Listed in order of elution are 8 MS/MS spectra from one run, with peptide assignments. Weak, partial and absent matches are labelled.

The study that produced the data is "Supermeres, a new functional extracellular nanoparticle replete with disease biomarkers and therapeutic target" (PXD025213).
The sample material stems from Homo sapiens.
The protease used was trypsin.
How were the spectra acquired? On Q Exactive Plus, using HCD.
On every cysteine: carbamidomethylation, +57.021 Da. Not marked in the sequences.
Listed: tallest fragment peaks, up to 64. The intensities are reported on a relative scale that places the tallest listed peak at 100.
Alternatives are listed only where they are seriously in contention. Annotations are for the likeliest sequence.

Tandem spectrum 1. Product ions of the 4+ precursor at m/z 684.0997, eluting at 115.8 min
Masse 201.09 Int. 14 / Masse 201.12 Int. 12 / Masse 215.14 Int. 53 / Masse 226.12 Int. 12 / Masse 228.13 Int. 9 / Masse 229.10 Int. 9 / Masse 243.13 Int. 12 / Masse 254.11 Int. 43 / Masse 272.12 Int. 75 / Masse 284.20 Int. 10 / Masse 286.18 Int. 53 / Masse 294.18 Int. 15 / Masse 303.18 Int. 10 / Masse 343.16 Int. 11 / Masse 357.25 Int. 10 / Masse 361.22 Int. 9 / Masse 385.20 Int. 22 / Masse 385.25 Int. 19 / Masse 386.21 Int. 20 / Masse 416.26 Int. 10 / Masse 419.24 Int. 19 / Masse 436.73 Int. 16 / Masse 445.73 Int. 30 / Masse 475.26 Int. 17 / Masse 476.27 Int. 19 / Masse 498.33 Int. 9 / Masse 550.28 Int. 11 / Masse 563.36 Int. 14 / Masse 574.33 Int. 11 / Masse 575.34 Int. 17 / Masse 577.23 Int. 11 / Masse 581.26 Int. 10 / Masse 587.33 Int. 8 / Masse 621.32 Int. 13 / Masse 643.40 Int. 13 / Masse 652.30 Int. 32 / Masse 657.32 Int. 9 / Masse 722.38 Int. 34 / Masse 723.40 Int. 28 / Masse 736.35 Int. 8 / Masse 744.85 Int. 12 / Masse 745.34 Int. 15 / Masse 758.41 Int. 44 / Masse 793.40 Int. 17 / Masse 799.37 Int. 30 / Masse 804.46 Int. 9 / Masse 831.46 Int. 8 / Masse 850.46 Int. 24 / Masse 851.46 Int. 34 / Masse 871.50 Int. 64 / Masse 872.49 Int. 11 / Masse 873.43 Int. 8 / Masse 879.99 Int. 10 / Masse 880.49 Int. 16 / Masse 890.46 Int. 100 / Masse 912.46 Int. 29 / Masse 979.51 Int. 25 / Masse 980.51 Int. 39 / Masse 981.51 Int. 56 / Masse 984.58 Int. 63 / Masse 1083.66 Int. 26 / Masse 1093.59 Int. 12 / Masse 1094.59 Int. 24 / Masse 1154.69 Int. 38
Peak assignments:
ion	m/z
y3	419.24
y4	550.28
y5	621.32
y7	793.40
y8	890.46
y8 2+	445.73
b5	581.26
b6	652.30
b7	799.37
b8	912.46
b13 2+	744.85
y8-NH3	873.43
y8-H2O 2+	436.73
int LND	343.16
Sequences that fit:
- HSQDLAFLSM[+15.9949]LNDIAAVPATAMPFR selected as M+1, 85%
Matched intensity: 23% | Taxon: Homo sapiens | Order not shown by the fragments: H1-L5, S9-D13, I14-V17, A19-T20, P23-R25

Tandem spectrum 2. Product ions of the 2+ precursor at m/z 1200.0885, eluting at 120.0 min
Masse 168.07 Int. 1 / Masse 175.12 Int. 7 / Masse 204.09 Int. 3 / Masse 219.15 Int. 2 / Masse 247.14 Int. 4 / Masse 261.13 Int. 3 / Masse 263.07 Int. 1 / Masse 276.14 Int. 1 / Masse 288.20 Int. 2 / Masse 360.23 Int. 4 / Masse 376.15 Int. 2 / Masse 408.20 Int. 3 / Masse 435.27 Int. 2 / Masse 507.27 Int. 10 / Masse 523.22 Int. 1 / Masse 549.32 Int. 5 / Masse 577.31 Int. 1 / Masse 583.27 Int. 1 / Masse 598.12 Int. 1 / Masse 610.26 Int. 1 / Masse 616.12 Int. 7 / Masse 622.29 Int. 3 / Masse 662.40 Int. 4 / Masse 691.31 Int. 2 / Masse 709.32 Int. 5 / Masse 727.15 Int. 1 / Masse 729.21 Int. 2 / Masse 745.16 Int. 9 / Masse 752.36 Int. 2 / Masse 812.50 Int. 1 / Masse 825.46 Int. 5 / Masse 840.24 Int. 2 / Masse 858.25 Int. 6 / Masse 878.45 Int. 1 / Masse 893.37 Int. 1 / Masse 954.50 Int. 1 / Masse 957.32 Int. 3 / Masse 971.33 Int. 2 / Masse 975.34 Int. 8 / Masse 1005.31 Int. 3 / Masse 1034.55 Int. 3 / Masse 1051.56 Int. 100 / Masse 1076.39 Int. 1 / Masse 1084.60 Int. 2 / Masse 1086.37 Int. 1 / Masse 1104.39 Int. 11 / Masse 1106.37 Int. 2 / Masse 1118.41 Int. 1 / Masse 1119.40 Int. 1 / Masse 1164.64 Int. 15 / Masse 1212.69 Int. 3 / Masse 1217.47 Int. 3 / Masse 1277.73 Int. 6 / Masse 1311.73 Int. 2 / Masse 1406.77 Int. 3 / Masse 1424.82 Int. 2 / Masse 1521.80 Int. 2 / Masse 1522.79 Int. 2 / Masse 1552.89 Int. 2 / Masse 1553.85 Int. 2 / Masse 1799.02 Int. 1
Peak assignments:
ion	m/z
y1	175.12
y2	288.20
y3	435.27
y4	549.32
y5	662.40
y6	825.46
y7	954.50
y8	1051.56
y9	1164.64
y10	1277.73
y11	1406.77
b8-NH3	975.34
b9-NH3	1104.39
b10-NH3	1217.47
Sequences that fit:
- DLIMDN[+0.9840]CEELIPEYLNFIR selected as M+1, 45%
- DLIMDNCEELIPEYLNFIR selected as M+2, 45%
A deamidated peptide is hard to tell from a heavier isotope of the unmodified one.
Taxon: Homo sapiens

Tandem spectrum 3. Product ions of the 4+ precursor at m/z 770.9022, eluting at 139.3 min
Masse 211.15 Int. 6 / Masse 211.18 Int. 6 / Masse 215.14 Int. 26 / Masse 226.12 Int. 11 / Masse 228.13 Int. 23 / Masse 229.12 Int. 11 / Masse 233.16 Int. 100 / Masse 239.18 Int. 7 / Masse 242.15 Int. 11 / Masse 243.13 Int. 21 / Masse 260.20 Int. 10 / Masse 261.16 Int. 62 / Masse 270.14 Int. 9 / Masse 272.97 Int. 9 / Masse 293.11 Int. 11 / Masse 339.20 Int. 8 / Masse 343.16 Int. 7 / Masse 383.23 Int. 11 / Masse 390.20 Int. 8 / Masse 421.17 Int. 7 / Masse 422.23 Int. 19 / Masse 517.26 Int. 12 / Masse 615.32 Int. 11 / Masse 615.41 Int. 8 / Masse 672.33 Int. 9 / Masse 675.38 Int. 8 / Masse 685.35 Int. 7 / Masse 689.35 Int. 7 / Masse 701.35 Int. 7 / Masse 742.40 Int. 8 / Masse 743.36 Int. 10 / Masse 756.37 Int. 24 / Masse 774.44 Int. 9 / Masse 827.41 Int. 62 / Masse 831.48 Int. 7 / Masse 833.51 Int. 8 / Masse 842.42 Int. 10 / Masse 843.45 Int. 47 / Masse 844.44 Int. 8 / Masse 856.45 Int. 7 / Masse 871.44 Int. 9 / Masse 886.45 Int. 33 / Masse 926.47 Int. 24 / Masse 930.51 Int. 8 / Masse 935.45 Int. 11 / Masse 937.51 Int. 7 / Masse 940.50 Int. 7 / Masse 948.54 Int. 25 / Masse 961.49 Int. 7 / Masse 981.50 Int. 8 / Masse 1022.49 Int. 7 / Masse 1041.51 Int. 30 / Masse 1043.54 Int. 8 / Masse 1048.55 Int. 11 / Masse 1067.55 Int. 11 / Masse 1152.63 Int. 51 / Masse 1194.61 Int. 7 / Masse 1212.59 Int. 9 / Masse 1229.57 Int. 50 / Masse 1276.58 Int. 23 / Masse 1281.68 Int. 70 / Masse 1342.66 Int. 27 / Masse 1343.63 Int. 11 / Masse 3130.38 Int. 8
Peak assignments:
ion	m/z
y6	672.33
y7	743.36
y8	842.42
y12	1276.58
y17 2+	886.45
b2	215.14
b6	675.38
b7	774.44
b8	937.51
b10	1194.61
y12-CH4SO	1212.59
b9-H2O	1048.55
Sequences that fit:
- LTAFELVYEQIPATLITDSMVAAAM[+15.9949]AHR selected as M+2, 90%
Matched intensity: 14% | Taxon: Homo sapiens | Order not shown by the fragments: L1-T2, A3-L6, E9-Q10, P12-I16, T17-M20, A23-R28

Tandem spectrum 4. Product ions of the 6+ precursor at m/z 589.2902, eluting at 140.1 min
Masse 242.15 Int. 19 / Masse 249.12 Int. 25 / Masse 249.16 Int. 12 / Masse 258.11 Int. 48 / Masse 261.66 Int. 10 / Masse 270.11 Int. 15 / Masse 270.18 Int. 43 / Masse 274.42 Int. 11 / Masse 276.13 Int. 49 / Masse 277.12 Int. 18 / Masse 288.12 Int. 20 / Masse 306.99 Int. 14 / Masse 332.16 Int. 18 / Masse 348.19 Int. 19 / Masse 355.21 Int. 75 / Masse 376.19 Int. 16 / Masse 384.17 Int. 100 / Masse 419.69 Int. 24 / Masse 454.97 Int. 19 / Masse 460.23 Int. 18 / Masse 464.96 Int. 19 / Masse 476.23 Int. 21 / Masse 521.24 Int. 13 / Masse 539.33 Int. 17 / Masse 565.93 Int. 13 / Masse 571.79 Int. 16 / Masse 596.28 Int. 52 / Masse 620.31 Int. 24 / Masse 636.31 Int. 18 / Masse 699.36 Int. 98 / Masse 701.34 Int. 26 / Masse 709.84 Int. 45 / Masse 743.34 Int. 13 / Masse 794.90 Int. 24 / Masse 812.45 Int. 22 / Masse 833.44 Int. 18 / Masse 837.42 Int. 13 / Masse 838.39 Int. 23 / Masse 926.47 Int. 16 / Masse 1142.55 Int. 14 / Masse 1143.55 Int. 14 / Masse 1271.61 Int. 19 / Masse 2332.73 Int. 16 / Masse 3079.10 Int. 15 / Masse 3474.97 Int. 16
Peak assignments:
ion	m/z
y3	355.21
y5	539.33
y6	699.36
y7	812.45
y8	926.47
y10	1142.55
y10 2+	571.79
y11	1271.61
y11 2+	636.31
y12 2+	709.84
y14 2+	794.90
b2	276.13
b5	521.24
b6	620.31
b8	838.39
y5-NH3 2+	261.66
y12-NH3 2+	701.34
int LQ	242.15
int FE-CO	249.12
int QE	258.11
int EAS-H2O	270.11
int LVG	270.18
int FE	277.12
int EAS	288.12
int M[+15.9949]AL	332.16
int AYL	348.19
y10 iso1	1143.55
Sequences that fit:
- FQSSAVM[+15.9949]ALQEASEAYLVGLFEDTNLCAIHAK selected as M+1, 80%
- FQSSAVM[+15.9949]ALQ[+0.9840]EASEAYLVGLFEDTNLCAIHAK, 10%
A deamidated peptide is hard to tell from a heavier isotope of the unmodified one.
Taxon: Homo sapiens

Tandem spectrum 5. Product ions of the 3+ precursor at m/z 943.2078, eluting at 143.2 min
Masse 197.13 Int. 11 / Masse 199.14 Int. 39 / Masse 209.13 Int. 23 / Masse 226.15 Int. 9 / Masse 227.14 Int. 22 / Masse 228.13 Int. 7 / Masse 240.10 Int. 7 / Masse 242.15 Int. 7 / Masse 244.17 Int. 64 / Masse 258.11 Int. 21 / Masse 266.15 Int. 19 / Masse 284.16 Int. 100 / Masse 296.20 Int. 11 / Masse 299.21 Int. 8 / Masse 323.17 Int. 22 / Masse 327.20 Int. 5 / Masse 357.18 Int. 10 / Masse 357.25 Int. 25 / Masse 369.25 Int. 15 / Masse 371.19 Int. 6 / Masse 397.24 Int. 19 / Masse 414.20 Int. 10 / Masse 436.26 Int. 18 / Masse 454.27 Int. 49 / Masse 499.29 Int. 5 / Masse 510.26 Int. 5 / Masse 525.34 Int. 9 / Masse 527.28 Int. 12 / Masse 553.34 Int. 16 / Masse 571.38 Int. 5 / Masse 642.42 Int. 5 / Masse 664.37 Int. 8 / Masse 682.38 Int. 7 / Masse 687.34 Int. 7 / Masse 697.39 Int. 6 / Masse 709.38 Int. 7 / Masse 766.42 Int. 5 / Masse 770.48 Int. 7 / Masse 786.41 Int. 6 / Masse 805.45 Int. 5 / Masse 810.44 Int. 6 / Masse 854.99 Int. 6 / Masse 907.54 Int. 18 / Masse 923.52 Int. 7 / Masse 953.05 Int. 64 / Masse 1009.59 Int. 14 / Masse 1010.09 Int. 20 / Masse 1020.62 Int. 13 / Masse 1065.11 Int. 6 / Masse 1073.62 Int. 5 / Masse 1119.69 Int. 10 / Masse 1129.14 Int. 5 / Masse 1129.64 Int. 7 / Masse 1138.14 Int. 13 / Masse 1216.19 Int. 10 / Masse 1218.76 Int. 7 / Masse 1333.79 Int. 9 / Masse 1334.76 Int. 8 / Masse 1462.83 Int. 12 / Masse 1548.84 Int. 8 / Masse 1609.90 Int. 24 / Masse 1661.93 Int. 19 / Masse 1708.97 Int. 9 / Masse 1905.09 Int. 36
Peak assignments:
ion	m/z
y2	244.17
y3	357.25
y5	571.38
y6	642.42
y7	770.48
y8	907.54
y9	1020.62
y10	1119.69
y11	1218.76
y12	1333.79
y13	1462.83
y14	1609.90
y14 2+	805.45
y15	1708.97
y15 2+	854.99
y17	1905.09
y17 2+	953.05
y18 2+	1009.59
y19 2+	1073.62
y20 2+	1138.14
y22 2+	1216.19
b2	227.14
b3	284.16
b4	397.24
b5	454.27
b6	553.34
b7	682.38
b8	810.44
b9	923.52
y2-H2O	226.15
y19-NH3 2+	1065.11
b2-H2O	209.13
b3-H2O	266.15
b5-H2O	436.26
a2	199.14
a4	369.25
a6	525.34
int PV	197.13
int GLG	228.13
int EQ-H2O	240.10
int QL	242.15
int EQ	258.11
int PVV	296.20
int GLGV	327.20
int VEQ	357.18
int EQL	371.19
int GVEQ	414.20
int PVVFED	687.34
y18 2+ iso1	1010.09
Sequences that fit:
- [+42.0106]-ALGLGVEQLPVVFEDVVLHQATILPK, 85%
Matched intensity: 87% | Taxon: Homo sapiens | Order not shown by the fragments: A1-L2, P10-V11, T22-I23, P25-K26

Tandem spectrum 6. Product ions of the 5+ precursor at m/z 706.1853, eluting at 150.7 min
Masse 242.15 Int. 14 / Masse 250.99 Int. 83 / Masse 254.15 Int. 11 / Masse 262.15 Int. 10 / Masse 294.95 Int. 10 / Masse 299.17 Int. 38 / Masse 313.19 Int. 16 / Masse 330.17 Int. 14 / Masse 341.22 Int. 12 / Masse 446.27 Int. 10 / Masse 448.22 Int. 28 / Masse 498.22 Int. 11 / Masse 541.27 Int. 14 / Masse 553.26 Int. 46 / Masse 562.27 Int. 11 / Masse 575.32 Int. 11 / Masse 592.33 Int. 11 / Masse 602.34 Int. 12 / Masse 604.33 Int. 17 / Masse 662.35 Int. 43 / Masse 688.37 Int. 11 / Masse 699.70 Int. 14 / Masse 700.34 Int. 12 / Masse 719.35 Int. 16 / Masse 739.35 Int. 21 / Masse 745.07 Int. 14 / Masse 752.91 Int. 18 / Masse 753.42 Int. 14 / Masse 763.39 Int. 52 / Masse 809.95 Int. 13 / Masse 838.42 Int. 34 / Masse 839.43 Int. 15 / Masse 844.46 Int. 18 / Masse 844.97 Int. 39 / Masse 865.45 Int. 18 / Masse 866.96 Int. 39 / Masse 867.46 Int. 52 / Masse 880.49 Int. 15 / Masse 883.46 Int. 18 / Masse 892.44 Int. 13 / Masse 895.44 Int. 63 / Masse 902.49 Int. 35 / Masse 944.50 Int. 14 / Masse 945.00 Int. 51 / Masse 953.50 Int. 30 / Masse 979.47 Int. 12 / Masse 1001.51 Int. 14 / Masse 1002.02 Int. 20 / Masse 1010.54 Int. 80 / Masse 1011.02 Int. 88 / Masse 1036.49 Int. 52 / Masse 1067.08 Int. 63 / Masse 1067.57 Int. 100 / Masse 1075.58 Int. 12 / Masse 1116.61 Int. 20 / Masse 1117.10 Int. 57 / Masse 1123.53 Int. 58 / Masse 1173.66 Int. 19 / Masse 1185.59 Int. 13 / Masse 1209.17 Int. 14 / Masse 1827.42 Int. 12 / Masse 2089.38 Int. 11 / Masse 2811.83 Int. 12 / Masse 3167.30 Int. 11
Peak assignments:
ion	m/z
y5	604.33
y10	1075.58
y16 2+	866.96
y17 2+	902.49
y19 2+	1010.54
y20 2+	1067.08
y21 2+	1116.61
b4	299.17
b10	883.46
y18-NH3 2+	944.50
y19-H2O 2+	1001.51
y19-NH3 2+	1002.02
b10-H2O	865.45
int VAA	242.15
int QAI	313.19
int LDT	330.17
y16 2+ iso1	867.46
y18-NH3 2+ iso1	945.00
y20 2+ iso1	1067.57
y21 2+ iso1	1117.10
Sequences that fit:
- GVAALTSDPAVQAIVLDTASDVLDKASSLIEEAKK selected as M+1, 75%
- GVAALTSDPAVQ[+0.9840]AIVLDTASDVLDKASSLIEEAKK, 10%
A deamidated peptide is hard to tell from a heavier isotope of the unmodified one.
Taxon: Homo sapiens

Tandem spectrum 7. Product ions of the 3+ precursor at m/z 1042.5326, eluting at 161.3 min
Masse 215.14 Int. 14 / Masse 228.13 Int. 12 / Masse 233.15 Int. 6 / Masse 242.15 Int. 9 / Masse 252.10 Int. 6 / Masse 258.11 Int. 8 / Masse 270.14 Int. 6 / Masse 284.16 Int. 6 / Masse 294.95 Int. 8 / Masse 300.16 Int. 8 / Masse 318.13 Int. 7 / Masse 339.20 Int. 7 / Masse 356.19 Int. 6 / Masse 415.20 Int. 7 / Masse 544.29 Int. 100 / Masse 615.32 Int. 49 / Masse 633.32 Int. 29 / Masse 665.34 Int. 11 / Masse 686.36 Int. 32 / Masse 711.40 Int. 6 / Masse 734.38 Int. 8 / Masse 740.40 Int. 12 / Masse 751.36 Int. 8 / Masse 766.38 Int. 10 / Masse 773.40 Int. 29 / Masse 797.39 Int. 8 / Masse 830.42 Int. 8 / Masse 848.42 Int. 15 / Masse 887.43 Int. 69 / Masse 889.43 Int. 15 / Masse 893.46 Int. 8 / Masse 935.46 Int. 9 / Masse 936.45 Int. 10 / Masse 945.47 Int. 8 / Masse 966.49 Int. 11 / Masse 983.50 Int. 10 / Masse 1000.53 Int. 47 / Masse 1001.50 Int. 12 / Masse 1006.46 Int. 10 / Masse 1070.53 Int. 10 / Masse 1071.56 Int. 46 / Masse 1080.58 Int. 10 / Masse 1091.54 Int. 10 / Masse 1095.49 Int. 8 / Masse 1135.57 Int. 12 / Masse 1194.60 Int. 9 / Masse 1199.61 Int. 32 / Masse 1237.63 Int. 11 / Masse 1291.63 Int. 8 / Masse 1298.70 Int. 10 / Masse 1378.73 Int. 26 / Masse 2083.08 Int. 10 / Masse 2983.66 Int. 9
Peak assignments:
ion	m/z
y6	544.29
y7	615.32
y8	686.36
y9	773.40
y10	887.43
y11	1000.53
y12	1071.56
y13	1199.61
y14	1298.70
b5	665.34
b6	766.38
b8	966.49
b10	1194.60
b11 2+	633.32
b12	1378.73
b13 2+	740.40
b15 2+	848.42
y11-NH3	983.50
int IT	215.14
int VQ	228.13
int APT	270.14
int LDA	300.16
int TTD	318.13
Sequences that fit:
- KM[+15.9949]EFITSLLDALTTDMVQAINSAAPTGGGR selected as M+1, 99%
Matched intensity: 70% | Taxon: Homo sapiens | Order not shown by the fragments: K1-I5, S7-L8, L9-D10, T14-D15, P25-R30

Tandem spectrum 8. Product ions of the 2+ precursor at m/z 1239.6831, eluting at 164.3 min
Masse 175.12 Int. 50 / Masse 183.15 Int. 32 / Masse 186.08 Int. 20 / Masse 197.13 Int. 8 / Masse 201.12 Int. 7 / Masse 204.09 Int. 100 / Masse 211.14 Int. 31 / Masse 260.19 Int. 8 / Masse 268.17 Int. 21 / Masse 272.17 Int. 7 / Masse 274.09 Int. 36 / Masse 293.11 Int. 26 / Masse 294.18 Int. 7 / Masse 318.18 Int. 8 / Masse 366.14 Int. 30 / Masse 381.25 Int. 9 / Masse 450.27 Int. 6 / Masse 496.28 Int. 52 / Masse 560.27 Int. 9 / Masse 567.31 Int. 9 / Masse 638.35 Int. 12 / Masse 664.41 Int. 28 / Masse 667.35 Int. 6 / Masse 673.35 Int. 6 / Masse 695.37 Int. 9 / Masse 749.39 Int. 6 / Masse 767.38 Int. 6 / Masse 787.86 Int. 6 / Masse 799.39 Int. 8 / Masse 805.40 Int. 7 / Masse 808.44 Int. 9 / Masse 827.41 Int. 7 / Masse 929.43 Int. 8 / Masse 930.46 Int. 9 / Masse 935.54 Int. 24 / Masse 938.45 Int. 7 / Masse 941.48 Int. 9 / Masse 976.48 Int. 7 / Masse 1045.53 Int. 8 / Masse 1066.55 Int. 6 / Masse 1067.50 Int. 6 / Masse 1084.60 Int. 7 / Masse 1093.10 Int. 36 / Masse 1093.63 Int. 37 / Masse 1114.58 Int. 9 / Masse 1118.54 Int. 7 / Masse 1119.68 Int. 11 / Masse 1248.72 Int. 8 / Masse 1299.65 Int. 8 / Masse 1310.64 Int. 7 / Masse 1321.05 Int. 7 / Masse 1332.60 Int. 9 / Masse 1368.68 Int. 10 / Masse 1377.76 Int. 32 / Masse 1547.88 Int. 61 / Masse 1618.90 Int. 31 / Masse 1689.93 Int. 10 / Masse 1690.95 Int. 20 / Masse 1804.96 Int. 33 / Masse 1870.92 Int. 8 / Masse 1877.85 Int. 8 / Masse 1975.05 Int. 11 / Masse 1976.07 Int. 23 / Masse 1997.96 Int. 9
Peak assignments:
ion	m/z
y2	260.19
y6	664.41
y9	935.54
y11	1119.68
y12	1248.72
y13	1377.76
y15	1547.88
y16	1618.90
y17	1689.93
y18	1804.96
y20	1975.05
y22 2+	1093.10
b2	293.11
b5	560.27
b6	673.35
b9	930.46
b19	1870.92
y22-NH3 2+	1084.60
int PLG	268.17
int PLGL	381.25
int PLGLD	496.28
int PLGLDA	567.31
y20 iso1	1976.07
Sequences that fit:
- YEPLGLDAAGIEEAITAVGSFILK selected as M+1, 99%
Matched intensity: 44% | Taxon: Homo sapiens | Order not shown by the fragments: Y1-E2, P3-L4, G10-I11, A14-I15, T16-V18, S20-I22, L23-K24